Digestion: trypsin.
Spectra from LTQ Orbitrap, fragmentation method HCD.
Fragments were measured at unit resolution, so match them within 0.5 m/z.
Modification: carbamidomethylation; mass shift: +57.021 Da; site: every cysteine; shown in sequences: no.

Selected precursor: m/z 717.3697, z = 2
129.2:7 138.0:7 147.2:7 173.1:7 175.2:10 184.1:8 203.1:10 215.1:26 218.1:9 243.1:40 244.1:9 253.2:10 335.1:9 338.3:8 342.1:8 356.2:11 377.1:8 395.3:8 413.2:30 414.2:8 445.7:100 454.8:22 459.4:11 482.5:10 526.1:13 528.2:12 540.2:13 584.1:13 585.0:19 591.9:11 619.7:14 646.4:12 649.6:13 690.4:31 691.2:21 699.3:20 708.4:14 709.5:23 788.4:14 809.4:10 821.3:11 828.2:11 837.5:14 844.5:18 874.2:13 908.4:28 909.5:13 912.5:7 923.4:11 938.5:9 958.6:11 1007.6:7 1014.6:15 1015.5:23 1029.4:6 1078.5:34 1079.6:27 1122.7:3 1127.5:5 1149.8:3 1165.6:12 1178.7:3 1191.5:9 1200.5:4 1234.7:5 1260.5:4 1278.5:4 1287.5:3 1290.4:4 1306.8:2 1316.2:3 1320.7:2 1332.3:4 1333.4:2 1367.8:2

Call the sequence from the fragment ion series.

The precursor's neutral mass is 1432.725 Da, given m/z 717.3697 and charge 2+.

y series, C-terminal end first, starting from the mass of water plus a proton (19.018):
y1 147.2: +128.2 = K/Q
y2 218.1: +70.9 = A
y? 690.4: +472.3 = a stretch of undetermined residues
y? 837.5: +147.1 = maybe F, or M(+15.99)
y? 908.4: +70.9 = A
y? 1078.5: +170.1 = maybe A + V, or G + L/I; order not shown
y? 1320.7: +242.2 = maybe E + L/I, or K/Q + N; order not shown
Beyond the last y ion, up to the whole peptide (MH+): 113.0 = maybe L/I

b ladder, read from the N-terminal end, beginning with a proton (1.007):
b2 243.1: +242.1 = maybe E + L/I, or K/Q + N; order not shown
b3 356.2: +113.1 = L/I
b4 413.2: +57.0 = G
b? 1287.5: +874.3 = a stretch of undetermined residues
Whole peptide (MH+, less water) minus the last b ion: 128.2 = K/Q

Across the two ladders, b 243.1 to the complement of y 1320.7: 129.1 = E
Across the two ladders, b 413.2 to the complement of y 908.4: 113.1 = L/I

So far the sequence reads [113.0 Da]ELGLA[147.1 Da][472.3 Da]A(K/Q), with masses in place of the unread parts. L is written for L/I.

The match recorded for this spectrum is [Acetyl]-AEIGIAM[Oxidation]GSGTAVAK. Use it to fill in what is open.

113.0 = [Acetyl]-A (calculated 113.048)
147.1 = M[Oxidation] (calculated 147.035)
472.3 = GSGTAV (calculated 472.228)
Peptide mass: 1432.723 Da (calculated).

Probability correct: 85%
Marked peaks:
- 445.7: y10-H2O^2
- 243.1: b2
- 1078.5: y12
- 690.4: y8
- 413.2: b4
- 908.4: y10
- 1079.6: y12 13C
- 215.1: a2
- 454.8: y10^2
- 708.4: prec-H2O^2
- 837.5: y9
- 909.5: y10 13C
- 356.2: b3
- 218.1: y2
- 414.2: b4 13C
- 338.3: b3-H2O
- 395.3: b4-H2O
- 129.2: y1-H2O
- 147.2: y1
- 1029.4: b11-NH3
- 1287.5: b14
- 1320.7: y14